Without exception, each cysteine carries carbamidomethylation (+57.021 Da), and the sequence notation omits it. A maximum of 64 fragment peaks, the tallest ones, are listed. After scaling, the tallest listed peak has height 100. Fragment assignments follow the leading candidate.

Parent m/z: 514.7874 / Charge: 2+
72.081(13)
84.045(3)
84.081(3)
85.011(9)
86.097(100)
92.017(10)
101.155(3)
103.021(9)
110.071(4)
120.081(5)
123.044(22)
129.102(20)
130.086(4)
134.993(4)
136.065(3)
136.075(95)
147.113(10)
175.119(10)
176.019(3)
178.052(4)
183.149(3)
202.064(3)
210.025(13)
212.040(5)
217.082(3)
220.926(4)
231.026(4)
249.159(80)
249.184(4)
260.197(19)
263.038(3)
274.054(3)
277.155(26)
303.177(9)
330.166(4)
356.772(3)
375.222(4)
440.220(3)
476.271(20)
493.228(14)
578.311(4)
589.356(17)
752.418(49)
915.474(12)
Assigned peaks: 147.113 -> y1; 260.197 -> y2; 375.222 -> y3; 476.271 -> y4; 589.356 -> y5; 752.418 -> y6; 915.474 -> y7; 277.155 -> b2; 440.220 -> b3; 129.102 -> y1-H2O; 130.086 -> y1-NH3; 249.159 -> a2; 217.082 -> int. TD; 330.166 -> int. LTD; 493.228 -> int. YLTD; 84.081 -> K-NH3 immonium; 86.097 -> L/I immonium; 136.075 -> Y immonium
Peptide call: LYYLTDLK
Probability correct: 99%
Calculated monoisotopic mass: 1027.5590 Da
Cleavages seen: 7 of 7
Protein: Motility hub protein FimV (fimV, Q9HZA6)
Location: 75-82
Taxon: Pseudomonas aeruginosa
Residues whose order the peaks leave open: none

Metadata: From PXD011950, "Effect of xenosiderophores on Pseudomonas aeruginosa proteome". The sample originates from Pseudomonas aeruginosa PAO1. Conditions of this sample: strain: PAO1; material: cell lysate; medium: iron-starvation medium. Protein digestion was performed with trypsin. Source instrument: Q Exactive.